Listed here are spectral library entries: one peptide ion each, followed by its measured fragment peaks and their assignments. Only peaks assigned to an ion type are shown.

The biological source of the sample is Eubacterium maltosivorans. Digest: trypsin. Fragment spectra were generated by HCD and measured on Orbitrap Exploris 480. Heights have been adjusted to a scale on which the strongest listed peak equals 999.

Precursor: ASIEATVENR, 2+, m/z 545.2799
131.081|66 "a_2"
159.076|69 "b_2"
173.129|125 "internal-SI-CO"
175.119|62 "y_1"
201.123|64 "internal-SI"
215.140|90 "internal-IE-CO"
243.133|147 "internal-IE"
254.150|269 "b_3-H2O"
289.161|137 "y_2"
330.165|44 "internal-SIE"
383.194|62 "b_4-H2O"
418.203|127 "y_3"
517.270|249 "y_4"
618.318|460 "y_5"
689.356|940 "y_6"
800.386|209 "y_7-H2O"
818.396|999 "y_7"
931.484|112 "y_8"
How sure: almost certain, 99%

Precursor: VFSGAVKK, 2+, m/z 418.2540
120.081|577 "immonium F"
129.102|298 "y_1-H2O"
219.149|633 "a_2"
247.145|218 "b_2"
275.208|187 "y_2"
502.333|166 "y_5"
589.367|999 "y_6"
718.431|92 "y_7-H2O"
736.432|382 "y_7"
How sure: almost certain, 99%

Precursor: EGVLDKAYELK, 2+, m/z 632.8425
129.102|711 "y_1-H2O"
147.113|574 "y_1"
187.072|581 "b_2"
260.198|790 "y_2"
490.269|732 "y_8++"
623.342|422 "y_5"
623.836|994 "p-H2O++"
751.427|398 "y_6"
866.460|999 "y_7"
979.552|819 "y_8"
How sure: almost certain, 99%

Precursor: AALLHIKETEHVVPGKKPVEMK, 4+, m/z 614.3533
110.071|205 "immonium H"
115.086|228 "a_2"
129.102|894 "y_1-H2O"
130.086|139 "y_1-NH3"
143.081|182 "b_2"
147.112|264 "y_1"
251.150|138 "internal-LH"
256.165|469 "b_3"
278.152|446 "y_2"
283.176|348 "internal-PGK"
302.161|193 "y_5++"
364.234|110 "internal-LLH"
366.210|125 "y_6++"
411.270|146 "internal-PGKK"
450.263|83 "y_12+++"
478.313|86 "a_5"
506.304|149 "b_5"
507.295|473 "y_9++"
556.826|87 "y_10++"
578.835|209 "y_20++++"
579.083|298 "y_20++++ M+1"
596.589|152 "y_21++++"
596.842|190 "y_21++++ M+1"
603.316|999 "y_5"
610.099|110 "p-NH3++++"
612.676|85 "y_16+++"
618.029|294 "b_17+++"
619.391|115 "b_6"
622.346|330 "b_11++"
650.371|232 "b_18+++"
671.875|362 "b_12++"
696.053|397 "y_18+++"
721.406|290 "b_13++"
726.416|207 "b_20+++"
731.414|139 "y_6"
733.753|185 "y_19+++"
771.436|158 "y_20+++"
795.122|84 "y_21+++"
854.452|80 "y_15++"
862.490|113 "b_16++"
918.510|109 "y_16++"
1013.579|468 "y_9"
1112.646|109 "y_10"
1441.813|130 "b_13"
How sure: almost certain, 99%